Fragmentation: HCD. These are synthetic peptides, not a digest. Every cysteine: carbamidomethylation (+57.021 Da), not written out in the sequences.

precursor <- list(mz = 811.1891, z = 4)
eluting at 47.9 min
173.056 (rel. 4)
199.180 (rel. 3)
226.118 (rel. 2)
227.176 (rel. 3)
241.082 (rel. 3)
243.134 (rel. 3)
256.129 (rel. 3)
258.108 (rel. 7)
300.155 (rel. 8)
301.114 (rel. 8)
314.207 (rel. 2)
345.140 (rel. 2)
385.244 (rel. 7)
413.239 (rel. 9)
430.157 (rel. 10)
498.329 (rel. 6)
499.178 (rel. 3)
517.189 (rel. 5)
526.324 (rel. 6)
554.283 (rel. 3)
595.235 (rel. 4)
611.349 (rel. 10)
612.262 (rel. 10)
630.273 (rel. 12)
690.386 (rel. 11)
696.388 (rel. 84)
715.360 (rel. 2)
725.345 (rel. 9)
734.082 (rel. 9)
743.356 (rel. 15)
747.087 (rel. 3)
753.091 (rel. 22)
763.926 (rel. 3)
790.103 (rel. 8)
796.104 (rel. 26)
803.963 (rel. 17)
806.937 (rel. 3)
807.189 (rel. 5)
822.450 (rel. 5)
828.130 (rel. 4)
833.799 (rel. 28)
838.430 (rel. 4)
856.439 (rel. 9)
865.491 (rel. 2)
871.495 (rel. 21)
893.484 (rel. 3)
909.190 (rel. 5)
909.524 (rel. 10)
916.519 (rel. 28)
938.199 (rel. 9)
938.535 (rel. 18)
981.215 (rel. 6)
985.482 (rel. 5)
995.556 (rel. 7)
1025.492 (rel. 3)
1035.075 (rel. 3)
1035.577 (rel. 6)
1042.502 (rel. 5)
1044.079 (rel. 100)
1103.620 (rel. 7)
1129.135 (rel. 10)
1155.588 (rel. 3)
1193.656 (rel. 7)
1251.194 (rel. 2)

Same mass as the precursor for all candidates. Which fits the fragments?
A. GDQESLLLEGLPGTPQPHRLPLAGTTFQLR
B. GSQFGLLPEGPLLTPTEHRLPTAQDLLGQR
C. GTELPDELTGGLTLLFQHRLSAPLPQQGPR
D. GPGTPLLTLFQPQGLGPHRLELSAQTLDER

Option: A; peptide: GDQESLLLEGLPGTPQPHRLPLAGTTFQLR.

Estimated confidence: 0.99
Ions assigned: 822.450: y7 | 893.484: y8 +A | 1103.620: y10 +PL | 803.963: y14++ | 916.519: y16++ +PQ | 611.349: y16+++ | 995.556: y18++ +GT | 1044.079: y19++ +P | 696.388: y19+++ | 734.082: y20+++ +L | 1129.135: y21++ +G | 753.091: y21+++ | 1193.656: y22++ +E | 796.104: y22+++ | 833.799: y23+++ +L | 871.495: y24+++ +L | 909.190: y25+++ +L | 938.199: y26+++ +S | 981.215: y27+++ +E | 173.056: b2 +GD | 301.114: b3 +Q | 430.157: b4 +E | 517.189: b5 +S | 630.273: b6 +L | 743.356: b7 +L | 856.439: b8 +L | 985.482: b9 +E | 1042.502: b10 +G | 1155.588: b11 +L | 1035.075: y19-H2O++ | 499.178: b5-H2O | 612.262: b6-H2O | 725.345: b7-H2O | 838.430: b8-H2O | 715.360: a7 | 806.937: parent-NH3++++ | 199.180: internal-LL-CO | 226.118: internal-PQ | 227.176: internal-LL | 243.134: internal-LE | 256.129: internal-PGT | 258.108: internal-QE | 300.155: internal-LEG | 314.207: internal-SLL | 345.140: internal-QES | 413.239: internal-LLEG | 807.189: parent-NH3++++ M+1 | 909.524: y25+++ M+1 | 938.535: y26+++ M+1 | 1035.577: y19-H2O++ M+1